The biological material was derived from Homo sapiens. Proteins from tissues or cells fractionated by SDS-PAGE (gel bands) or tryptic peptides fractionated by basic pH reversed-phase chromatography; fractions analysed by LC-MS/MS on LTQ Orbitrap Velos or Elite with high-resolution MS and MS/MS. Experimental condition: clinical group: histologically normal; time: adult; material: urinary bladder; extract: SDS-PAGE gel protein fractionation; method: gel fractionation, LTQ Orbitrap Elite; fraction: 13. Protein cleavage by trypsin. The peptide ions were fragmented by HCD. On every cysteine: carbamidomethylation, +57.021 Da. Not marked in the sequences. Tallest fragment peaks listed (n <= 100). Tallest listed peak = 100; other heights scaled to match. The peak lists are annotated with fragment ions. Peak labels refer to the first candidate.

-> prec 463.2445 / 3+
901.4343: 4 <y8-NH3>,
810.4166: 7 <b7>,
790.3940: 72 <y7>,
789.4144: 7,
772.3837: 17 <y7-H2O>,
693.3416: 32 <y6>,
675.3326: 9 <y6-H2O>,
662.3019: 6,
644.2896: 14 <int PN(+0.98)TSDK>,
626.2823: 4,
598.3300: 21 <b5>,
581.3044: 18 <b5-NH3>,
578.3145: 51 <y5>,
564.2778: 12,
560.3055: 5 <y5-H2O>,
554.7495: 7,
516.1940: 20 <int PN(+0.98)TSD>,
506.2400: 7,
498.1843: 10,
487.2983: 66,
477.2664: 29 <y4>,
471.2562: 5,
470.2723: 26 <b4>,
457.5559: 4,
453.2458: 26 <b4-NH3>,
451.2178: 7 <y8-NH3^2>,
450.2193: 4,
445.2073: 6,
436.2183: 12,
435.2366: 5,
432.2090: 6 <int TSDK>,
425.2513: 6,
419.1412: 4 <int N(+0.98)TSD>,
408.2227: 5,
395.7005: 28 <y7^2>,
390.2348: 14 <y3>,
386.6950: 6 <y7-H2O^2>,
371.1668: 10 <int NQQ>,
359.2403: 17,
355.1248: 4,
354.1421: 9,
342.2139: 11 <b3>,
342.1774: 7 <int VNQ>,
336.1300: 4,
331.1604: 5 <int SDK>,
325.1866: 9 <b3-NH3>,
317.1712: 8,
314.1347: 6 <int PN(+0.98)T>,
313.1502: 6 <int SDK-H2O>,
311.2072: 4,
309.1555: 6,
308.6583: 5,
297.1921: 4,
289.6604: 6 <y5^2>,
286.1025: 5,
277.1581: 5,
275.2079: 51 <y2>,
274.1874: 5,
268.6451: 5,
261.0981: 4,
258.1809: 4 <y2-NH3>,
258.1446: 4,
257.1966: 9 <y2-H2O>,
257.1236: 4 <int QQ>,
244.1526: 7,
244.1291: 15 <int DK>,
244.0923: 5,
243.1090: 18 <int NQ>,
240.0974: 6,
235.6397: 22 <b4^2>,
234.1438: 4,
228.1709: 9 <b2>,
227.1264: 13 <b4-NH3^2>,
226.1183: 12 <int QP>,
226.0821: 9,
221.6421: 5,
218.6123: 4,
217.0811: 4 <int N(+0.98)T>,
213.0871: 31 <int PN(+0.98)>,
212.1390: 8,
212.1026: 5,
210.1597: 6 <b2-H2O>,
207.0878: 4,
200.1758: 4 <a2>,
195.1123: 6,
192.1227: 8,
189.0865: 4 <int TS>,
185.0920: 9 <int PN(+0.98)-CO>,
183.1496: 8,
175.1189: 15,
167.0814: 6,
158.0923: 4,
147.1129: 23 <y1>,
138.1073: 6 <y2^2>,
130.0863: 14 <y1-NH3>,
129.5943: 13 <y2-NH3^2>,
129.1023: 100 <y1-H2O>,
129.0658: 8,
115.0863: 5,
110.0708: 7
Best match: KVNQQPN(+0.98)TSDKK
P(correct): 0.99
Mass error: +1.0 ppm
Intensity explained: 69%
Protein: Ubiquitin carboxyl-terminal hydrolase 14 (USP14, P54578)
Protein positions: 381-392
Taxon: Homo sapiens
Observed mass: 1386.712 Da